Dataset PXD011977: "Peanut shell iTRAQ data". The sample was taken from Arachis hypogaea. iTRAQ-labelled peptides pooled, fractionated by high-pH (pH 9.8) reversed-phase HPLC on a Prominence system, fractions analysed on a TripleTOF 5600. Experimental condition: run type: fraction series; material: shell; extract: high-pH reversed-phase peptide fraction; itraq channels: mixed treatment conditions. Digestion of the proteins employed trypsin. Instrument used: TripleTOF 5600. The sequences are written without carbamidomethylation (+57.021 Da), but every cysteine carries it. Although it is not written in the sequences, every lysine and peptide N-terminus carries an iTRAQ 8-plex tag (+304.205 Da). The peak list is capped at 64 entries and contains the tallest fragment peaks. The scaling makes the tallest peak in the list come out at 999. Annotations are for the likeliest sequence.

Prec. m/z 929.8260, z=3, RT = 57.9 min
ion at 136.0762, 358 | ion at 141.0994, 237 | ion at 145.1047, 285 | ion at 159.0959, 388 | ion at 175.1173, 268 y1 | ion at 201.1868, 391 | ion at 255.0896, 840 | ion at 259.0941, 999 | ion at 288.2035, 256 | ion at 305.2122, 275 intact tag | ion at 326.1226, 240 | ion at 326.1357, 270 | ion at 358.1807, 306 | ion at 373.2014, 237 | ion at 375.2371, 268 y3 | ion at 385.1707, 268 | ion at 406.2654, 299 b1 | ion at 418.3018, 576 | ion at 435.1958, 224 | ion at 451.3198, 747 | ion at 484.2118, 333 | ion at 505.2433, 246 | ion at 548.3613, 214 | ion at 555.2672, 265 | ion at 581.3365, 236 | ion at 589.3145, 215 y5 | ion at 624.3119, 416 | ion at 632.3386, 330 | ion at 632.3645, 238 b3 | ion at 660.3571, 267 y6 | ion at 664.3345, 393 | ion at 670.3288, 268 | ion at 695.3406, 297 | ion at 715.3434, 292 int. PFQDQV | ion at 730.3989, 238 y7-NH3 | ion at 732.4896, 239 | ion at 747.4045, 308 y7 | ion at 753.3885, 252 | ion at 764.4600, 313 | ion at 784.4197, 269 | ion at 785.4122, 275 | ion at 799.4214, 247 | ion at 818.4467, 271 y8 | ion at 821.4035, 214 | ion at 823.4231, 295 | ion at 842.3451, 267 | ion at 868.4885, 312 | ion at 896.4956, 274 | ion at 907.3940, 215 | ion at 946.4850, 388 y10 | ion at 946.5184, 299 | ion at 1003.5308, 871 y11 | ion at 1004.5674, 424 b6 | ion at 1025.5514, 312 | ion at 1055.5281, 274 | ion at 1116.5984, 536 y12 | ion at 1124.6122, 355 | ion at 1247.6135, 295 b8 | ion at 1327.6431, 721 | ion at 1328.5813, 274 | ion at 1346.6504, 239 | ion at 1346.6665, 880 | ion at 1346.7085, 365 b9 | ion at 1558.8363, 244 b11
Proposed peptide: TPEPFQDQVIVLIGGAASAVDISR (0.99)
Chemical formula: C117[13C]7H203N32[15N]O39
Cleavages seen: 15 of 23
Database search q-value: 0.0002
Precursor neutral mass: 2786.456 Da
Order not shown by the fragments: P2-E3, P4-Q6, D7-Q8, I10-V11, G15-A16, V20-D21, I22-S23